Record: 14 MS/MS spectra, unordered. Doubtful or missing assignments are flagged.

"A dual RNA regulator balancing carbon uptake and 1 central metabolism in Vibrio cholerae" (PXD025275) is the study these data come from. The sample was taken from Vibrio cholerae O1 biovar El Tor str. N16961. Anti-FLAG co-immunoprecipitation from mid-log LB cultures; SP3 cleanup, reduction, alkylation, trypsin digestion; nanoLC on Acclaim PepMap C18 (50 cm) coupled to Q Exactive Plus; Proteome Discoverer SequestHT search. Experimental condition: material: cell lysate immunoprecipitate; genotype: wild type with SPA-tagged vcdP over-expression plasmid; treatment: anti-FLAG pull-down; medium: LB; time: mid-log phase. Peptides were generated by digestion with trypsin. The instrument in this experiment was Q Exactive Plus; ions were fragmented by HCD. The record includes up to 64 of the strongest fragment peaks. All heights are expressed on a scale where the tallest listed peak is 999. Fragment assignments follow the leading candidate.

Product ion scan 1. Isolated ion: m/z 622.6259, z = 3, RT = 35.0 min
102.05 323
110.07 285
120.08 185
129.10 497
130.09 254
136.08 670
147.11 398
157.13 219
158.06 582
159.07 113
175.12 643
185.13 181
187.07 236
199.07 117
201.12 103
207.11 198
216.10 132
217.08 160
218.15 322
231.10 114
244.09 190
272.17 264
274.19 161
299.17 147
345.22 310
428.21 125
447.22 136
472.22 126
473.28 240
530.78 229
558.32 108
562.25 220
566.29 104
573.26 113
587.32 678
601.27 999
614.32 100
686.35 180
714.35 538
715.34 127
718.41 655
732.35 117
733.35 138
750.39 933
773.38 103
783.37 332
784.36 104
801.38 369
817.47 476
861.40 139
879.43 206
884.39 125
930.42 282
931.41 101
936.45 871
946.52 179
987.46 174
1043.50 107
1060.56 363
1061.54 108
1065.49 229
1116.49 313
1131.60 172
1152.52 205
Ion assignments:
175.12 y1
274.19 y2
345.22 y3
473.28 y4
587.32 y5
750.39 y6
879.43 y7
936.45 y8
1065.49 y9
1152.52 y10
472.22 b5
601.27 b6
714.35 b7
801.38 b8
930.42 b9
1116.49 b11
784.36 b8-NH3
686.35 a7
159.07 int. GE-CO
187.07 int. GE
199.07 int. SE-H2O
201.12 int. LS
217.08 int. SE
299.17 int. QAV
102.05 imm E
136.08 imm Y
Match: SRGNGELSEGEYNQAVR
Estimated confidence: secure
Elemental formula: C75H120N26O30
Error: -5.6 ppm

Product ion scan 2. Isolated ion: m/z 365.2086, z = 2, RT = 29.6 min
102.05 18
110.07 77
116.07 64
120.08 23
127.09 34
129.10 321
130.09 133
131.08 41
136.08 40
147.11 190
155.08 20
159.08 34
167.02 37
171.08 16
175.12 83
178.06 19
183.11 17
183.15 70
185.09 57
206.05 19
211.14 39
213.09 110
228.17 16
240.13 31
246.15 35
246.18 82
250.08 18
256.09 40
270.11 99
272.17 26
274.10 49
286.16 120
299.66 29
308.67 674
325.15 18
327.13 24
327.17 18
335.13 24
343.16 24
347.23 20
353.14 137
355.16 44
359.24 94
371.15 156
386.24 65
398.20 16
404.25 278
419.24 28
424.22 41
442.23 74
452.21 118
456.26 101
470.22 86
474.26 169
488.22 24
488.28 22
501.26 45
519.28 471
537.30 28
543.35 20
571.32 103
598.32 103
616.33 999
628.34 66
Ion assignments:
147.11 y1
246.18 y2
347.23 y3
404.25 y4
519.28 y5
616.33 y6
308.67 y6++
211.14 b2
129.10 y1-H2O
130.09 y1-NH3
228.17 y2-H2O
386.24 y4-H2O
501.26 y5-H2O
598.32 y6-H2O
299.66 y6-H2O++
183.15 a2
131.08 int. GT-CO
159.08 int. GT
185.09 int. PD-CO
213.09 int. PD
256.09 int. DGT-H2O
270.11 int. PDG
274.10 int. DGT
371.15 int. PDGT
470.22 int. PDGTV
Match: LPDGTVK
Estimated confidence: secure
Elemental formula: C32H56N8O11
Error: -5.8 ppm

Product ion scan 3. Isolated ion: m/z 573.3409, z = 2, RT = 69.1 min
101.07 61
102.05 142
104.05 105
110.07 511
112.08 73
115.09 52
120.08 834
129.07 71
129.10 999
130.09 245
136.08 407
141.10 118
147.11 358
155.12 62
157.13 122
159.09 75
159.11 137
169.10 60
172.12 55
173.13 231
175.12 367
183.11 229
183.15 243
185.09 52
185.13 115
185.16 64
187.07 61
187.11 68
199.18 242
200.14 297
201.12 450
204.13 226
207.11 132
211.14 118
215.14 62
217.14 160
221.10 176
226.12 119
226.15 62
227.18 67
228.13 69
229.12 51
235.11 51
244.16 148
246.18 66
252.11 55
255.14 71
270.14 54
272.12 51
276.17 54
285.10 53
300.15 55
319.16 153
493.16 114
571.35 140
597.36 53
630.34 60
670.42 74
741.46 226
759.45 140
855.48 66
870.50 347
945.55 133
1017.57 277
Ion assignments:
175.12 y1
571.35 y5
670.42 y6
741.46 y7
870.50 y8
1017.57 y9
276.17 b2
255.14 y2-NH3
300.15 int. EAV
102.05 imm E
120.08 imm F
Match: KFEAVVSIPR
Estimated confidence: probable
Elemental formula: C53H88N14O14
Error: +5.9 ppm

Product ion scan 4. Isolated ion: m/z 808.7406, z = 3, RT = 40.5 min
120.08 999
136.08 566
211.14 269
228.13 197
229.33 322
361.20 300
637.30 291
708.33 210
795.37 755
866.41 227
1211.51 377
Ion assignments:
361.20 y2
637.30 y4
708.33 y5
795.37 y6
866.41 y7
1211.51 y10
120.08 imm F
Match: LFAALQQQVTITDEASAFEWR
Estimated confidence: probable
Elemental formula: C110H166N28O34
Error: -5.0 ppm

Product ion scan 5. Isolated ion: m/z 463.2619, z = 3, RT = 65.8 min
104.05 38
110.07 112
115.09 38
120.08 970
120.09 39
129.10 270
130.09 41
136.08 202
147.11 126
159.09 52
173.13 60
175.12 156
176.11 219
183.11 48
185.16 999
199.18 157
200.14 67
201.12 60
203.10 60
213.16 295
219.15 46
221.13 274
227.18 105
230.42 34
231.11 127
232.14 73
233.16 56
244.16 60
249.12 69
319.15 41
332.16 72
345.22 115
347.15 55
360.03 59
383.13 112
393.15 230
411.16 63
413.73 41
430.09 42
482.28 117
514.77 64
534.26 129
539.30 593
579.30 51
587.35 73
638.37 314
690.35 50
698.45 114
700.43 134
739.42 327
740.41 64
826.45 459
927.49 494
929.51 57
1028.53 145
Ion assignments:
175.12 y1
232.14 y2
345.22 y3
482.28 y4
539.30 y5
638.37 y6
739.42 y7
826.45 y8
413.73 y8++
927.49 y9
1028.53 y10
514.77 y10++
213.16 b2
579.30 y11-H2O++
185.16 a2
173.13 int. TV-CO
183.11 int. TV-H2O
201.12 int. TV
203.10 int. TT
221.13 int. FT-CO
231.11 int. FT-H2O
249.12 int. FT
110.07 imm H
120.08 imm F
Match: IVFTTSTVGHIGR
Estimated confidence: secure
Elemental formula: C62H102N18O18
Error: +1.4 ppm

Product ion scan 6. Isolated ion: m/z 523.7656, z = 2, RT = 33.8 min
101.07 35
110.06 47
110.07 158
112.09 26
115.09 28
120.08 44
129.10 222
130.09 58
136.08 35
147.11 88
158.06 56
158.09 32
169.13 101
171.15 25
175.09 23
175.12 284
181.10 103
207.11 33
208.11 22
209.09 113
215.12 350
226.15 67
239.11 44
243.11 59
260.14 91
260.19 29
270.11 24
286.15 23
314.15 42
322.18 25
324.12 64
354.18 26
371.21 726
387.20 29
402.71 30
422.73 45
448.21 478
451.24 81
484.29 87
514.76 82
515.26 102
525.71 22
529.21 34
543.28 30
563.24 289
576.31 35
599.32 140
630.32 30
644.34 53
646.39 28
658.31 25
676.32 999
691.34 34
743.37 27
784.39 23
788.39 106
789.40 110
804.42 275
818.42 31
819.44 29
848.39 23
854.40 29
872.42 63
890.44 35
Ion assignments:
175.12 y1
448.21 y4
691.34 y7
804.42 y8
402.71 y8++
243.11 b4
599.32 b8
872.42 b11
854.40 b11-H2O
158.09 a3
514.76 precursor-H2O++
112.09 imm R-NH3
515.26 precursor-H2O++ isotope
Match: GGAGLVSGADSR
Estimated confidence: favoured

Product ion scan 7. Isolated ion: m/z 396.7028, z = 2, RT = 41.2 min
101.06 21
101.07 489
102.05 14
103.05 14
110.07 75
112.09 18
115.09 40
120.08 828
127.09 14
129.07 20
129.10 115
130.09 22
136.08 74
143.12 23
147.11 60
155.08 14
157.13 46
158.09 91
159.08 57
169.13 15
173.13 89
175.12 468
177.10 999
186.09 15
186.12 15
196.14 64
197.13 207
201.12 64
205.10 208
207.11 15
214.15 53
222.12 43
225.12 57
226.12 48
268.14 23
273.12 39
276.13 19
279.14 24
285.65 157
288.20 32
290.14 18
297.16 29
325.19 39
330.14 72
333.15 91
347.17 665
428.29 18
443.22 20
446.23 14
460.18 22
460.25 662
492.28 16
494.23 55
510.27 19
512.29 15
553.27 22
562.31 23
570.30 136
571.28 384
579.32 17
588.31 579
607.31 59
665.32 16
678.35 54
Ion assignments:
175.12 y1
290.14 y2
347.17 y3
460.25 y4
588.31 y5
205.10 b2
333.15 b3
158.09 y1-NH3
273.12 y2-NH3
330.14 y3-NH3
443.22 y4-NH3
570.30 y5-H2O
571.28 y5-NH3
285.65 y5-H2O++
177.10 a2
276.13 int. FQ
101.07 imm Q
112.09 imm R-NH3
120.08 imm F
Match: GFQIGDR
Estimated confidence: secure
Elemental formula: C34H53N11O11
Error: -2.0 ppm

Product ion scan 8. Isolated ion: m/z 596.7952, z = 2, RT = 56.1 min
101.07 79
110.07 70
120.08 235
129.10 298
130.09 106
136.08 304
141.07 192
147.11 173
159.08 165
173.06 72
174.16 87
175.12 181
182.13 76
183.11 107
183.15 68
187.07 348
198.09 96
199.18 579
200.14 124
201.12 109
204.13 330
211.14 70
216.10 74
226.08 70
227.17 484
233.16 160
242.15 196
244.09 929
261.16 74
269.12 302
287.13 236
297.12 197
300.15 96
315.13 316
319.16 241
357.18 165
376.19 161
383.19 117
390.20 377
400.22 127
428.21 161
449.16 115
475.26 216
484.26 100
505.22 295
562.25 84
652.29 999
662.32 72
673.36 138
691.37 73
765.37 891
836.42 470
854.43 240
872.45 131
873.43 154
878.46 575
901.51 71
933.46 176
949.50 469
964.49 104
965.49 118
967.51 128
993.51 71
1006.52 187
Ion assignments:
147.11 y1
204.13 y2
319.16 y3
390.20 y4
505.22 y5
652.29 y6
765.37 y7
383.19 y7++
878.46 y8
949.50 y9
1006.52 y10
187.07 b2
244.09 b3
315.13 b4
428.21 b5
129.10 y1-H2O
130.09 y1-NH3
226.08 b3-H2O
297.12 b4-H2O
159.08 a2
216.10 a3
287.13 a4
400.22 a5
173.06 int. DG
199.18 int. LI-CO
227.17 int. LI
233.16 int. IF-CO
242.15 int. GAL
261.16 int. IF
357.18 int. DGAL
449.16 int. FDAD
120.08 imm F
Match: ADGALIFDADGK
Estimated confidence: secure
Elemental formula: C52H81N13O19
Error: -1.1 ppm

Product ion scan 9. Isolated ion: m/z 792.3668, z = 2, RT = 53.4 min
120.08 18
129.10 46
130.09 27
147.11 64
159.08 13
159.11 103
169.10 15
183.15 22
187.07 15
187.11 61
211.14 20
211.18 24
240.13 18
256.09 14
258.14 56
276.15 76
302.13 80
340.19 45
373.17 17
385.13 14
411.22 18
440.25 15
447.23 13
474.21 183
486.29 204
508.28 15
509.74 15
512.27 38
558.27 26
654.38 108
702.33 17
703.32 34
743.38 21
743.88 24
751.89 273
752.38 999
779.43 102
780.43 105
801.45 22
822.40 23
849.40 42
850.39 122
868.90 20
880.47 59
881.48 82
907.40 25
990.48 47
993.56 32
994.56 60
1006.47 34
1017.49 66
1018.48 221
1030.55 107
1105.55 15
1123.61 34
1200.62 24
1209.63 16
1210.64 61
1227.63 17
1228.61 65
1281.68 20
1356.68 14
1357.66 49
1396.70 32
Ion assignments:
147.11 y1
907.40 y9
1006.47 y10
129.10 y1-H2O
130.09 y1-NH3
373.17 y7-H2O++
Match: LSMM[+15.9949]VVGSDALDSDK
Estimated confidence: favoured
Also possible: LSM[+15.9949]MVVGSDALDSDK (outside chance)
The doubt is over which residue is modified.

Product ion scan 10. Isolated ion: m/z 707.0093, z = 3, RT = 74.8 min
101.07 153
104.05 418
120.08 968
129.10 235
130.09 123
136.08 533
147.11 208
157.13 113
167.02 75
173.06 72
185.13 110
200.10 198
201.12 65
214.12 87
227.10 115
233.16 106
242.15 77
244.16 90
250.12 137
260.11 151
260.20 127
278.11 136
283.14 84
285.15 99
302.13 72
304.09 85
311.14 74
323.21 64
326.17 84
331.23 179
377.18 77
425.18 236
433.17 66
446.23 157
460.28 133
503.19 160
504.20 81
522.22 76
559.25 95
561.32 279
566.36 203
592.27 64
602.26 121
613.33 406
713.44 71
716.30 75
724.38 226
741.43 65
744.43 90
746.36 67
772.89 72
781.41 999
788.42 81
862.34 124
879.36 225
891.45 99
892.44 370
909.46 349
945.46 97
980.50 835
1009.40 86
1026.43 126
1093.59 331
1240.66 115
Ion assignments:
147.11 y1
260.20 y2
331.23 y3
460.28 y4
561.32 y5
724.38 y6
781.41 y7
909.46 y8
980.50 y9
1093.59 y10
1240.66 y11
173.06 b2
304.09 b3
503.19 b5
602.26 b6
716.30 b7
879.36 b8
1026.43 b9
129.10 y1-H2O
130.09 y1-NH3
891.45 y8-H2O
892.44 y8-NH3
446.23 y8-H2O++
862.34 b8-NH3
1009.40 b9-NH3
157.13 int. IA-CO
185.13 int. IA
200.10 int. QA
214.12 int. VN
250.12 int. NY-CO
260.11 int. MQ
278.11 int. NY
283.14 int. YF-CO
285.15 int. AVN
302.13 int. TEA
311.14 int. YF
377.18 int. VNY
425.18 int. NYF
101.07 imm Q
104.05 imm M
120.08 imm F
136.08 imm Y
Match: GDMQAVNYFIAQGYTEALK
Estimated confidence: secure
Elemental formula: C95H143N23O30S
Error: -1.5 ppm

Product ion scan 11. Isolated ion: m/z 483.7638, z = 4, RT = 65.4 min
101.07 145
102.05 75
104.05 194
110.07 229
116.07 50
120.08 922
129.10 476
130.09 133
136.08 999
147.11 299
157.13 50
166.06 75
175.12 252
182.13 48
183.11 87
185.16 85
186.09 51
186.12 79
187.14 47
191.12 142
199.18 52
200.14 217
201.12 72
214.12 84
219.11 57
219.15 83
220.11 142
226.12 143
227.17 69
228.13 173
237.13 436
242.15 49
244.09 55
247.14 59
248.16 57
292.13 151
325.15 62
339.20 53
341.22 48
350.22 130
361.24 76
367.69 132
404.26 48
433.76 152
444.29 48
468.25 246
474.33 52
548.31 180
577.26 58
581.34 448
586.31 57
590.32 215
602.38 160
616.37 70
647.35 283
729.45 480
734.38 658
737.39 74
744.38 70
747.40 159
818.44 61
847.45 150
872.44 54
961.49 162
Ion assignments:
175.12 y1
404.26 y3
590.32 y5
647.35 y6
734.38 y7
367.69 y7++
847.45 y8
961.49 y9
468.25 b5
581.34 b6
744.38 b7
872.44 b8
586.31 y11-NH3++
226.12 b3-NH3
244.09 int. GGE
339.20 int. PQI
101.07 imm Q
102.05 imm E
136.08 imm Y
Match: GGKPQIYQVNLSGGETKR
Estimated confidence: secure
Elemental formula: C83H138N26O27
Error: +1.9 ppm

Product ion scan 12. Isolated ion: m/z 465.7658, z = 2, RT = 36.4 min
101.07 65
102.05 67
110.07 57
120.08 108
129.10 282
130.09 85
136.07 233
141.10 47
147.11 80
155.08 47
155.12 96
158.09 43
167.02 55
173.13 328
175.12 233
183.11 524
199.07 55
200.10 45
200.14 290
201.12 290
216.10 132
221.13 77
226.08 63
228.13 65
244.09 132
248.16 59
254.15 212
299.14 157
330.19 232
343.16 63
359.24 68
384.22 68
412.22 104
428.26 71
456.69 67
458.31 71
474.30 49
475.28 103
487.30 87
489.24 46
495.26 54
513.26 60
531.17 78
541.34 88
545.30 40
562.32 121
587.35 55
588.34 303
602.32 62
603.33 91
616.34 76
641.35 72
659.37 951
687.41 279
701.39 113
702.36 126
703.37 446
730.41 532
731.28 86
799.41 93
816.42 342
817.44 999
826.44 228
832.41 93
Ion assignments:
147.11 y1
248.16 y2
475.28 y4
562.32 y5
659.37 y6
330.19 y6++
730.41 y7
817.44 y8
201.12 b2
129.10 y1-H2O
130.09 y1-NH3
183.11 b2-H2O
254.15 b3-H2O
173.13 a2
200.14 int. NL-CO
228.13 int. NL
299.14 int. PSN
343.16 int. SAPS
412.22 int. PSNL
513.26 int. PSNLT
Match: ISAPSNLTK
Estimated confidence: secure
Elemental formula: C40H71N11O14
Error: -1.2 ppm

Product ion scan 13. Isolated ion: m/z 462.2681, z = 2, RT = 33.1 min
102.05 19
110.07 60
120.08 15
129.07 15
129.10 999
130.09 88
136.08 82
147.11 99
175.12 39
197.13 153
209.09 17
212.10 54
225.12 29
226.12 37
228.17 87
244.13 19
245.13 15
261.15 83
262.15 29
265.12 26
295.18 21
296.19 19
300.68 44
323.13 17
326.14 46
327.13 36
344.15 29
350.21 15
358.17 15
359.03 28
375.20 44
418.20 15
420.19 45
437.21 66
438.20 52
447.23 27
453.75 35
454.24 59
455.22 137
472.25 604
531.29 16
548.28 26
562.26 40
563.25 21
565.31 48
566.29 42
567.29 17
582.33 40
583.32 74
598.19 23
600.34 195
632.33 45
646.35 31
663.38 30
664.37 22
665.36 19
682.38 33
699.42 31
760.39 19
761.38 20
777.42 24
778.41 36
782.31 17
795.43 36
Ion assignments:
147.11 y1
261.15 y2
375.20 y3
472.25 y4
600.34 y5
300.68 y5++
699.42 y6
350.21 y6++
225.12 b2
663.38 b6
777.42 b7
129.10 y1-H2O
130.09 y1-NH3
244.13 y2-NH3
358.17 y3-NH3
454.24 y4-H2O
455.22 y4-NH3
583.32 y5-NH3
682.38 y6-NH3
646.35 b6-NH3
760.39 b7-NH3
197.13 a2
296.19 a3
453.75 precursor-NH3++
212.10 int. PN
228.17 int. VK
326.14 int. PNN
Match: [-17.0265]-QLVKPNNK
Estimated confidence: secure
Elemental formula: C41H70N12O12
Error: -2.1 ppm

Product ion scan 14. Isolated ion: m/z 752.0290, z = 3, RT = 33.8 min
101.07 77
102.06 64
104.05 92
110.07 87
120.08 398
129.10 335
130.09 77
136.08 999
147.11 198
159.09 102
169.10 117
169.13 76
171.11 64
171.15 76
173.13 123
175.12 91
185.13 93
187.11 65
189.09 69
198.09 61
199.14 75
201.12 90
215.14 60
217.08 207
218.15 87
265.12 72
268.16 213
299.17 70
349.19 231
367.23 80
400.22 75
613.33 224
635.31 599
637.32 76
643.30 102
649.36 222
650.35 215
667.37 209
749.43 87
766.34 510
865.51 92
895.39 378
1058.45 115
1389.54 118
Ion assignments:
147.11 y1
218.15 y2
349.19 y3
635.31 y6
766.34 y7
895.39 y8
1058.45 y9
1389.54 y12
185.13 b2
299.17 b3
400.22 b4
667.37 b7
865.51 b9
129.10 y1-H2O
130.09 y1-NH3
201.12 y2-NH3
649.36 b7-H2O
650.35 b7-NH3
749.43 b8-NH3
169.10 int. PA
171.11 int. AV
171.15 int. VV-CO
189.09 int. TD-CO
199.14 int. VV
217.08 int. TD
268.16 int. PAV
367.23 int. PAVV
101.07 imm Q
102.06 imm E
104.05 imm M
136.08 imm Y
Match: LANTPAVVVTDDYEMGTQMAK
Estimated confidence: secure
Elemental formula: C96H156N24O34S2
Error: -0.2 ppm